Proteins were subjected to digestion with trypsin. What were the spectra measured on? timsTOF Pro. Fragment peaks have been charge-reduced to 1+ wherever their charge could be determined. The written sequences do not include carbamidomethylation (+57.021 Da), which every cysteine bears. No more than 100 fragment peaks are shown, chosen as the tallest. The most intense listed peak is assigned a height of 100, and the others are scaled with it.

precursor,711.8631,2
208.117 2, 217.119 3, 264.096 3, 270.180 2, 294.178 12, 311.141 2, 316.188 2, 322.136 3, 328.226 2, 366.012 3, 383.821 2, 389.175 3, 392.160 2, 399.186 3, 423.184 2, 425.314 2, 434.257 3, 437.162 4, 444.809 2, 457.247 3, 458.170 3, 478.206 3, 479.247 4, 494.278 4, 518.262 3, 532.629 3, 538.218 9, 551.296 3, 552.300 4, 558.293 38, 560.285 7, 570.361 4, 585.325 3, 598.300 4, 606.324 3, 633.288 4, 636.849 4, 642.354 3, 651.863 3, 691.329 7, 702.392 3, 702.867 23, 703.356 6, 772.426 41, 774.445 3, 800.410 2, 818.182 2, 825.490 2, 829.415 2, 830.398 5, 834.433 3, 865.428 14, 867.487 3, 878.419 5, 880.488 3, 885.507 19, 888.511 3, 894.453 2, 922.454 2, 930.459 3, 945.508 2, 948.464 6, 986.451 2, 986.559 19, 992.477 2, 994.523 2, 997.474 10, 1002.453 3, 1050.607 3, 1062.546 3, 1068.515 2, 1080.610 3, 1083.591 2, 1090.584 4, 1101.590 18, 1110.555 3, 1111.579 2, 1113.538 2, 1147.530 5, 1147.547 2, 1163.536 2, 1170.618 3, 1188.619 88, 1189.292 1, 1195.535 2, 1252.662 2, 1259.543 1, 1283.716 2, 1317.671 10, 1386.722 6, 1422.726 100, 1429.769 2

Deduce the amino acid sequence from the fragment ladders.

With m/z 711.8631 and charge 2+, the precursor has a neutral mass of 1421.712 Da.

y ions, from the C-terminus, starting at water plus a proton (19.018):
y2 294.178: +275.160 = a mass that would fit F + K
y3 457.247: +163.069 = Y
y4 558.293: +101.046 = T
y 772.426: +214.133 = a mass that would fit L/I + T
y 885.507: +113.081 = L/I
y 986.559: +101.052 = T
y 1101.590: +115.031 = D
y 1188.619: +87.029 = S
From the end of the y ladder to the whole peptide (MH+): 234.10 = a mass that would fit A + Y, or F + S, or H + P

Reading the b ions from the N-terminus, with a proton (1.007) as the start:
b 322.136: +321.129 = a stretch that the mass alone does not identify
b 437.162: +115.026 = D
b 538.218: +101.056 = T
b 865.428: +327.210 = a stretch that the mass alone does not identify

Result: <gap 234.10>SDTL<gap 214.133>TY<gap 275.160>, incomplete where a mass is shown. Leu and Ile weigh the same, so both are written L.

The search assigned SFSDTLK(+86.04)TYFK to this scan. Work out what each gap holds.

SF accounts for the 234.10 gap (calc. 234.100).
K(+86.04) accounts for the 214.133 gap (calc. 214.132).
FK accounts for the 275.160 gap (calc. 275.163).
The peptide's calculated mass is 1421.708 Da.

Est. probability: 0.90
Peaks accounted for:
mz,ion
294.178,y2 +FK
457.247,y3 +Y
558.293,y4 +T
772.426,y5 +K(+86.04)
885.507,y6 +L
986.559,y7 +T
1101.590,y8 +D
551.296,y8++
1188.619,y9 +S
322.136,b3 +SFS
437.162,b4 +D
538.218,b5 +T
865.428,b7 +LK(+86.04)
867.487,y6-H2O
434.257,y6-H2O++
1083.591,y8-H2O
1170.618,y9-H2O
1317.671,y10-H2O
633.288,b6-H2O
948.464,b8-H2O
702.867,precursor-H2O++
703.356,precursor-NH3++
1422.726,precursor
311.141,int. YF
316.188,int. K(+86.04)T
328.226,int. LK(+86.04)